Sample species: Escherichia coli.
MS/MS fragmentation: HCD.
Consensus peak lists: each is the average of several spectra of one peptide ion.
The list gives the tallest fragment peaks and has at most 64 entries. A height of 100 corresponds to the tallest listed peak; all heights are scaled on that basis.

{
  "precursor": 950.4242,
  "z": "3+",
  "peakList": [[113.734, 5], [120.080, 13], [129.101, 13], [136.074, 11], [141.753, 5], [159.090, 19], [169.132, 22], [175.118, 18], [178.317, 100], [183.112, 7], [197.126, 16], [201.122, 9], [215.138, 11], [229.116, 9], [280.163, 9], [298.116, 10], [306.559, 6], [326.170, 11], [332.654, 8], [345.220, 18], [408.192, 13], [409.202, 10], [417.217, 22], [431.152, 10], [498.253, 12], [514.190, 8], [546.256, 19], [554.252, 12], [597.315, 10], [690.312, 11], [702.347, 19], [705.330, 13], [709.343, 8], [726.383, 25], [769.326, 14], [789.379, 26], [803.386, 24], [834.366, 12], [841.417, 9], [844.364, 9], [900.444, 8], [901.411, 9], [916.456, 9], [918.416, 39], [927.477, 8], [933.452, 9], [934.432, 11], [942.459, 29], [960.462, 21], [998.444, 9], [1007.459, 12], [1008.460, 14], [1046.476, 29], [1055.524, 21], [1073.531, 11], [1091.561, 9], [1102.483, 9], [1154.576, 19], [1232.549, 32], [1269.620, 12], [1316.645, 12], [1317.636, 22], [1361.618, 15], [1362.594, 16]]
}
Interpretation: LFM[+15.9949]MFASPADM[+15.9949]TLEWQESGVEGANR
Match probability: 75%
Other candidates: LFMM[+15.9949]FASPADM[+15.9949]TLEWQESGVEGANR, probability 5%; LFM[+15.9949]M[+15.9949]FASPADMTLEWQESGVEGANR, probability 5%
Positional isomers that this scan does not fully resolve.
Organism: Escherichia coli
Peak labels under the best match:
| m/z | ion |
|---|---|
| 175.118 | y1 |
| 417.217 | y4 |
| 546.256 | y5 |
| 702.347 | y7 |
| 789.379 | y8 |
| 918.416 | y9 |
| 1046.476 | y10 |
| 1232.549 | y11 |
| 408.192 | b3 |
| 844.364 | b7 |
| 431.152 | internal PADM[+15.9949] |
| 120.080 | imm(F) |
| 159.090 | imm(W) |